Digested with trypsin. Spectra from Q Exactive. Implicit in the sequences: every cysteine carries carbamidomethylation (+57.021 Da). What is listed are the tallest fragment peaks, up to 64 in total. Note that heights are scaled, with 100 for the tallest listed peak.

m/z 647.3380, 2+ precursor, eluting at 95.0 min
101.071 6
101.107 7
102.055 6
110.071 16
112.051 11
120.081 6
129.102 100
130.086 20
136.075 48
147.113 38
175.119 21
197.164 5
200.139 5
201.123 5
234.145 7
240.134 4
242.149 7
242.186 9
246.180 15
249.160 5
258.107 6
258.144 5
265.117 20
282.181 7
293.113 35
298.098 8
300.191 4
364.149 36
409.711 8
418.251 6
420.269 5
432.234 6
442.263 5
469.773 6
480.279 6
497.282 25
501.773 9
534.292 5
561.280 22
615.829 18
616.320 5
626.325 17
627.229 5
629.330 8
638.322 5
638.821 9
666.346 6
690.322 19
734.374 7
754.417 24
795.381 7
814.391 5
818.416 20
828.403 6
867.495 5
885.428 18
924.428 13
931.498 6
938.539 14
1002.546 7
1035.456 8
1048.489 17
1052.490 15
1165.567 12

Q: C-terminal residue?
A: Lysine (K)

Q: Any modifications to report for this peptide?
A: No, none to report.

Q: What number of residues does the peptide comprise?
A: Its length is 11 residues.

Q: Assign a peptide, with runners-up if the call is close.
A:
1. KLQEEGEAYVK | 0.99

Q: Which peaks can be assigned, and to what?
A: 129.102 y1-H2O | 136.075 immonium Y | 147.113 y1 | 130.086 y1-NH3 | 885.428 b8 | 1048.489 b9 | 246.180 y2 | 1052.490 y9 | 924.428 y8 | 1165.567 y10 | 242.186 b2 | 638.821 precursor-NH3++ | 1035.456 y9-NH3 | 795.381 y7 | 101.107 a1 | 101.071 immonium Q | 258.107 int GEA | 480.279 y4 | 102.055 immonium E | 666.346 y6 | 814.391 b7 | 638.322 precursor-H2O++
Probable co-eluting peptide: YEALKEPM(ox)AAR [z=2] - 175.119 y1 | 293.113 b2 | 364.149 b3 | 561.280 y5 | 690.322 y6 | 734.374 b6 | 818.416 y7 | 931.498 y8